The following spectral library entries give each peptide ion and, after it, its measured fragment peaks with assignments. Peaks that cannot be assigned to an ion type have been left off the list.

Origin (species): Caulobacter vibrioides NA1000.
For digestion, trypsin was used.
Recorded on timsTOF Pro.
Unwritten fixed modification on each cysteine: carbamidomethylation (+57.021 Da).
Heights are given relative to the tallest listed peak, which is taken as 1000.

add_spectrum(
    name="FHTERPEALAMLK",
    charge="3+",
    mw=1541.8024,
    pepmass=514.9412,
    data=[(1542.815, 337, "precursor"), (1395.741, 849, "y12"), (1377.730, 324, "y12-H2O"), (1283.635, 86, "b11"), (1258.682, 1000, "y11"), (1152.578, 769, "b10"), (1134.567, 298, "b10-H2O"), (1081.540, 639, "b9"), (1053.546, 118, "a9"), (968.457, 355, "b8"), (950.448, 88, "b8-H2O"), (897.424, 71, "b7"), (579.321, 100, "y10++"), (508.938, 123, "precursor-H2O+++"), (462.276, 92, "y4"), (391.239, 90, "y3"), (386.190, 137, "b3"), (285.133, 371, "b2"), (257.140, 183, "a2")]
)
Confidence in the match: firm, 99%